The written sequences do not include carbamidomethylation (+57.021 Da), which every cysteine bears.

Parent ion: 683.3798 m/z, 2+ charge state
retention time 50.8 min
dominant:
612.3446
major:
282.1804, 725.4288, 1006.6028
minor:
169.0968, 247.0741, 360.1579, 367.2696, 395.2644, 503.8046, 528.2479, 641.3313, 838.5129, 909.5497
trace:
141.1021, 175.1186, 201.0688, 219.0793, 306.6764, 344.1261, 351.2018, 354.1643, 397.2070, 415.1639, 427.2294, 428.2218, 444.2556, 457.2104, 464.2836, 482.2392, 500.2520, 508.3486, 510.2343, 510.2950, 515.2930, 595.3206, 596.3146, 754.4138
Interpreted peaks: int(PA-28) = 141.10, int(PA) = 169.10, y(1) = 175.12, a(2) = 219.08, b(2) = 247.07, int(LPA) = 282.18, y(6)^2+ = 306.68, b(3) = 360.16, int(LPAL) = 395.26, int(DLPA) = 397.21, y(4)-17 = 427.23, y(4) = 444.26, b(4) = 457.21, a(5) = 500.25, y(10)^2+ = 503.80, b(5)-18 = 510.23, y(5) = 515.29, b(5) = 528.25, y(6)-17 = 595.32, y(6) = 612.34, b(6) = 641.33, y(7) = 725.43, b(7) = 754.41, y(8) = 838.51, y(9) = 909.55, y(10) = 1006.60
Putative peptide: MDLPALLPAPTAR
Assignment confidence: 99%
Precursor mass error: -2.6 ppm; Explained intensity: 92%; Bond coverage: 9 of 12; Observed mass: 1364.745 Da; Stretches of unproven order: M1-D2, P10-A12

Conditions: Sample conditions: run type: standard. Which fragmentation method? HCD. Material: synthetic peptides.